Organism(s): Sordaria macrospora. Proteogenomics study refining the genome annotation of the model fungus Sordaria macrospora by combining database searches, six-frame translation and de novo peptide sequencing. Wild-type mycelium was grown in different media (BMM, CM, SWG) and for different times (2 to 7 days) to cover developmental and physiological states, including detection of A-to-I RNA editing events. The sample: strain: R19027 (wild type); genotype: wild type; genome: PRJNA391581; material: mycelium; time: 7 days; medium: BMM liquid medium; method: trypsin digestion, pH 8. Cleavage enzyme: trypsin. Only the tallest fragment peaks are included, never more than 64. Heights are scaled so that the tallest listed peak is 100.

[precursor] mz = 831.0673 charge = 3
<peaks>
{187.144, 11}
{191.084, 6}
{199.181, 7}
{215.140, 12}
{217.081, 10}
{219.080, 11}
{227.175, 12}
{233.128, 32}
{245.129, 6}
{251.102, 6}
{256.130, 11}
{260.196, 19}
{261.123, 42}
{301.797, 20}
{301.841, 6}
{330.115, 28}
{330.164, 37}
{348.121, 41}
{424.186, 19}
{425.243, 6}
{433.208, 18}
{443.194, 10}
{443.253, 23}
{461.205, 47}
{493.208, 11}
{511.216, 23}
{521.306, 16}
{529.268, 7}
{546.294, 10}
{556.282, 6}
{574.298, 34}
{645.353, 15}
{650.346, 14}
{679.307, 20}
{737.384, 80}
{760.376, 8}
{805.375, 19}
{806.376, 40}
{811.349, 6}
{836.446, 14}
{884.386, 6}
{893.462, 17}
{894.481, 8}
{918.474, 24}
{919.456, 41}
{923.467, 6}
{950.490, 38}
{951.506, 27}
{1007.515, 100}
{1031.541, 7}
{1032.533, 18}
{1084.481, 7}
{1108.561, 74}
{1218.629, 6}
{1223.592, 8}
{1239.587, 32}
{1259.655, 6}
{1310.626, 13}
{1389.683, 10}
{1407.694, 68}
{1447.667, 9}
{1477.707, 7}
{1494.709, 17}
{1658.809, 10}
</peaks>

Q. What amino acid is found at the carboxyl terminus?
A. That is lysine (K).

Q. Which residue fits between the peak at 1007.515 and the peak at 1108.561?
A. The peaks are 101.046 apart, matching threonine (T) with residue mass 101.048.

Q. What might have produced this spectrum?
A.
  MSELLPYYSPAMTGGGVSENFLK - very strong, 99%

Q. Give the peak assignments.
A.
mz,ion
191.084,a2
199.181,internal LL-CO
217.081,internal SE
219.080,b2
227.175,internal LL
233.128,internal PY-CO
251.102,internal YS
256.130,internal SPA
260.196,y2
261.123,internal PY
330.115,b3-H2O
330.164,internal SEL
348.121,b3
424.186,internal PYY
433.208,a4
443.194,b4-H2O
461.205,b4
511.216,internal PYYS
521.306,y4
546.294,a5
556.282,b5-H2O
574.298,b5
650.346,y5
679.307,internal PYYSPA
737.384,y6
836.446,y7
893.462,y8
950.490,y9
1007.515,y10
1084.481,b9
1108.561,y11
1239.587,y12
1310.626,y13
1389.683,y14-H2O
1407.694,y14
1477.707,y15-NH3
1494.709,y15

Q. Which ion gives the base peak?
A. m/z 1007.515 is identified as y10, representing the last 10 residues (GGGVSENFLK), charge 1+.

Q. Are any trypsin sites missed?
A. Count: 0.